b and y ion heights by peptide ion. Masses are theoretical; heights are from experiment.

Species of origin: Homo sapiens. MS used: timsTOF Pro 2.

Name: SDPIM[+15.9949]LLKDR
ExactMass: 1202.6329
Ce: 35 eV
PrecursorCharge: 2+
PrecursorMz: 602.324
mz_array: [290.146,300.119,418.241,531.325,644.409,791.444,904.528,1001.581]
intensity_array: [49.0,85.4,60.4,53.1,27.1,56.2,100.0,19.8]
ion: ["y2","b3","y3","y4","y5","y6","y7","y8"]

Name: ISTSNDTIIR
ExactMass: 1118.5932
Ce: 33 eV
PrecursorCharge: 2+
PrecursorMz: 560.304
mz_array: [288.203,302.171,401.287,502.335,617.362,618.273,719.321,731.405,818.437,919.484,1006.516]
intensity_array: [46.7,41.1,36.7,45.6,30.6,5.0,53.9,23.9,100.0,39.5,41.1]
ion: ["y2","b3","y3","y4","y5","b6","b7","y6","y7","y8","y9"]

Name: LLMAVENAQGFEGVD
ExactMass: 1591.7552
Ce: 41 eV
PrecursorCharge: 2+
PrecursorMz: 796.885
mz_array: [227.175,419.177,528.321,657.364,751.326,842.444,936.406,970.503,1027.524,1174.593,1360.657]
intensity_array: [65.8,100.0,38.1,27.7,33.5,45.8,22.6,39.4,49.0,18.1,14.8]
ion: ["b2","y4","b5","b6","y7","b8","y9","b9","b10","b11","b13"]

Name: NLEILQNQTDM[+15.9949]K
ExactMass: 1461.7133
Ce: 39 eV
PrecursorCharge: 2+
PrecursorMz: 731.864
mz_array: [228.134,294.148,357.177,409.175,470.261,510.223,583.345,638.281,752.324,880.383,953.505,993.467,1106.551,1235.594]
intensity_array: [37.0,28.0,27.5,27.0,100.0,28.4,24.6,22.8,25.1,9.5,31.3,44.6,22.8,17.1]
ion: ["b2","y2","b3","y3","b4","y4","b5","y5","y6","y7","b8","y8","y9","y10"]

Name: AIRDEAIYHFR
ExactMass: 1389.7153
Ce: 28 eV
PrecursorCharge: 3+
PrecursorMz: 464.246
mz_array: [322.187,341.230,456.257,459.246,466.745,585.299,603.804,622.310,656.336,735.394,769.420,806.431,932.484]
intensity_array: [34.0,17.7,40.4,39.4,26.6,22.7,40.9,66.5,100.0,23.6,44.3,29.1,31.0]
ion: ["y2","b3","b4","y3","b8++","b5","y9++","y4","b6","y5","b7","y6","b8"]

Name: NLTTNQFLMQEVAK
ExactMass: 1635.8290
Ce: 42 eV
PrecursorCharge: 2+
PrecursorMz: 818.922
mz_array: [228.134,329.182,430.230,574.320,672.331,705.360,818.444,819.400,932.484,965.512,1093.571,1207.614,1308.662,1409.709]
intensity_array: [65.2,100.0,54.3,39.1,52.9,34.1,39.8,58.0,40.6,21.7,44.2,30.4,37.7,32.6]
ion: ["b2","b3","b4","y5","b6","y6","y7","b7","b8","y8","y9","y10","y11","y12"]

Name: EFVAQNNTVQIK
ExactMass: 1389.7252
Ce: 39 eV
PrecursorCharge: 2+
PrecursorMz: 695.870
mz_array: [277.118,376.187,388.255,447.224,487.324,588.372,702.414,816.457,944.516,1015.553,1114.621,1131.543]
intensity_array: [70.3,49.7,100.0,68.4,16.1,43.9,40.6,87.1,50.3,55.5,51.0,52.9]
ion: ["b2","b3","y3","b4","y4","y5","y6","y7","y8","y9","y10","b10"]

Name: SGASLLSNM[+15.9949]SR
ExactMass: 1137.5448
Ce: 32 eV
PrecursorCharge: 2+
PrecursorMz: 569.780
mz_array: [416.214,523.229,610.261,723.345,836.429,923.461]
intensity_array: [91.5,57.3,25.6,75.6,59.8,100.0]
ion: ["b5","y4","y5","y6","y7","y8"]